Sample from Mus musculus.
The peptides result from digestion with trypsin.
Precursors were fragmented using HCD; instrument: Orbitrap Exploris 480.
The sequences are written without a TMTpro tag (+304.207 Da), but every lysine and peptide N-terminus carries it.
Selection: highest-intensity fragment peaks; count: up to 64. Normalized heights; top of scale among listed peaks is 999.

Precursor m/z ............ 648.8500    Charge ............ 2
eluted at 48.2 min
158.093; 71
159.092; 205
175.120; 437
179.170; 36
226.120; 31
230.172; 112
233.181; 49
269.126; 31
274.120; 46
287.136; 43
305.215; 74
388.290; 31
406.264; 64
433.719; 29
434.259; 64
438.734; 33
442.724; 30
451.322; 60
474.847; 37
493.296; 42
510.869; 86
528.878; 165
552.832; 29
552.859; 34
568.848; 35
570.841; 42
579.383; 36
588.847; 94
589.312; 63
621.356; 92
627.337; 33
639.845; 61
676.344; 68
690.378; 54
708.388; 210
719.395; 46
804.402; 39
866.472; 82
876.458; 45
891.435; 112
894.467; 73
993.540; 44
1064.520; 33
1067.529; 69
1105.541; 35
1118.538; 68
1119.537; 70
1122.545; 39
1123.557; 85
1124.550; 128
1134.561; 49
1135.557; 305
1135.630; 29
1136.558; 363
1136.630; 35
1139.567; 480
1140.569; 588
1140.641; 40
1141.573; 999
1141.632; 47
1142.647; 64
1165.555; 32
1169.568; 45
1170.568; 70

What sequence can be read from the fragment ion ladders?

The precursor's neutral mass is 1295.685 Da, given m/z 648.8500 and charge 2+.

y-ion series, C-terminus onward, starting at 19.018 (water plus a proton):
y1 175.120: +156.102 = R
y? 589.312: +414.192 = a gap, not read here
y? 676.344: +87.032 = S
y? 804.402: +128.058 = Q
y? 891.435: +87.033 = S
Last y ion to whole peptide (MH+): 405.26 = T with the terminal +304.21

From a start of one proton (1.007), the b ions read from the N-terminal end:
b1 406.264: +405.257 = T with the terminal +304.21
b2 493.296: +87.032 = S
b3 621.356: +128.060 = Q
b4 708.388: +87.032 = S
b5 894.467: +186.079 = W
b6 993.540: +99.073 = V
From the last b ion to the whole peptide (MH+, less water): 285.14 = a gap, perhaps E + R, or V + W

Between the cleavages of b 993.540 and y 175.120, by the precursor mass: 129.04 = E

TSQSWVER, calculated mass 1295.679 Da, is the peptide that was matched.

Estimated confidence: very high
Annotation: y1-NH3 (158.093); imm W (159.092); y1 (175.120); y2-NH3 (287.136); cleaved tag (305.215); b1 (406.264); b2 (493.296); y4 (589.312); b3 (621.356); precursor-H2O(2+) (639.845); y5 (676.344); b4-H2O (690.378); b4 (708.388); y6 (804.402); a5 (866.472); b5-H2O (876.458); y7 (891.435); b5 (894.467); b6 (993.540)